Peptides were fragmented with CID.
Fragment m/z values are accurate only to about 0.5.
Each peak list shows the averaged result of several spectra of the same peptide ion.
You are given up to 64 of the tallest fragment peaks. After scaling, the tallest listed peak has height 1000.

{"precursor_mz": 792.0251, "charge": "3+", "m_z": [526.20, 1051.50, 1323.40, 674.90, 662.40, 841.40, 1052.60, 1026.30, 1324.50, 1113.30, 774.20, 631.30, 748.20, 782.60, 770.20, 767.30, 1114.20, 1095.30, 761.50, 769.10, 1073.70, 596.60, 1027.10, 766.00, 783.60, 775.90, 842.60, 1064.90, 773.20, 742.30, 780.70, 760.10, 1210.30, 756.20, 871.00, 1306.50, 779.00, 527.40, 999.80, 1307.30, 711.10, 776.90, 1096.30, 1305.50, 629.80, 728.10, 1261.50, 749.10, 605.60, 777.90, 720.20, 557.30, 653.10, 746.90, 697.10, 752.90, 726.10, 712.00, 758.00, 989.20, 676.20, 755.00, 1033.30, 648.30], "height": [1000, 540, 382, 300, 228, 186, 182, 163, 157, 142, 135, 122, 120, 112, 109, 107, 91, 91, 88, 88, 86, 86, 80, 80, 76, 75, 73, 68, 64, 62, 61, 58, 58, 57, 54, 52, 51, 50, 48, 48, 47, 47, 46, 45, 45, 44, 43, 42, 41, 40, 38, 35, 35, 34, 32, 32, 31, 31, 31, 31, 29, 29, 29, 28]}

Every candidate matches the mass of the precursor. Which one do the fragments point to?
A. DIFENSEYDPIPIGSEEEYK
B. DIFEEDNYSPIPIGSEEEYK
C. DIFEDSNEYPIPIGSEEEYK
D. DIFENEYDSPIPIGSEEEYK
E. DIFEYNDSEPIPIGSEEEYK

DIFEEDNYSPIPIGSEEEYK, option B. Series b and y, matched ions: 12 for A, 16 for B, 12 for C, 14 for D and 12 for E.

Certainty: high
Matched peaks: 526.20 = y(9)++, 596.60 = b(10)-H2O++, 631.30 = y(11)++, 662.40 = b(11)++, 674.90 = y(12)++, 697.10 = y(5)+, 767.30 = b(13)++ or y(6)-NH3+, 841.40 = y(7)+, 842.60 = y(7)+ 13C, 871.00 = y(15)++, 1026.30 = b(8)+, 1051.50 = y(9)+, 1052.60 = y(9)+ 13C, 1073.70 = y(18)++, 1095.30 = b(9)-H2O+, 1113.30 = b(9)+, 1114.20 = b(9)+ 13C, 1210.30 = b(10)+, 1261.50 = y(11)+, 1305.50 = b(11)-H2O+, 1323.40 = b(11)+, 1324.50 = b(11)+ 13C